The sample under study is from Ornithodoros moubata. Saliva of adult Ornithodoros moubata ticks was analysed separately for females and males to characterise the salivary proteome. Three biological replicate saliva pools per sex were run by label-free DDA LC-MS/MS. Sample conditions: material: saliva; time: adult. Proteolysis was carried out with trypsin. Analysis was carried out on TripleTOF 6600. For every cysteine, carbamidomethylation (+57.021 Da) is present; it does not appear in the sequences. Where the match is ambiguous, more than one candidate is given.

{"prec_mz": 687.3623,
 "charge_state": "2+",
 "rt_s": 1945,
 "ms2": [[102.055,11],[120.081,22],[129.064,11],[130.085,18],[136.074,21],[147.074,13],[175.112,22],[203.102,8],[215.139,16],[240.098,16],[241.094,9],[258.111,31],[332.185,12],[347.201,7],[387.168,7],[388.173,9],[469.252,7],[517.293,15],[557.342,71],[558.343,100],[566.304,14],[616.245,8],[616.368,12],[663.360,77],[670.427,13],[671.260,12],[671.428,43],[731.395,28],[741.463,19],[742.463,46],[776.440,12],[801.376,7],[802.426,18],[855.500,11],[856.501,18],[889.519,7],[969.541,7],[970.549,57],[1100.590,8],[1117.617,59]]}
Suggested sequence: EQFNNALPIATR (confidence 99%)
Calculated mass: 1372.7099 Da | Mass error: +0.1 ppm | Backbone bonds with an ion: 7 of 11 | Protein match: Heme lipoprotein (A0A1Z5LBS2) | Position in protein: 29-40 | Precursor neutral mass: 1372.710 Da
Matched peaks:
347.201 → y3
557.342 → y5
670.427 → y6
741.463 → y7
855.500 → y8
969.541 → y9
258.111 → b2
240.098 → b2-H2O
387.168 → b3-H2O
616.245 → b5-NH3
102.055 → a1
120.081 → imm(F)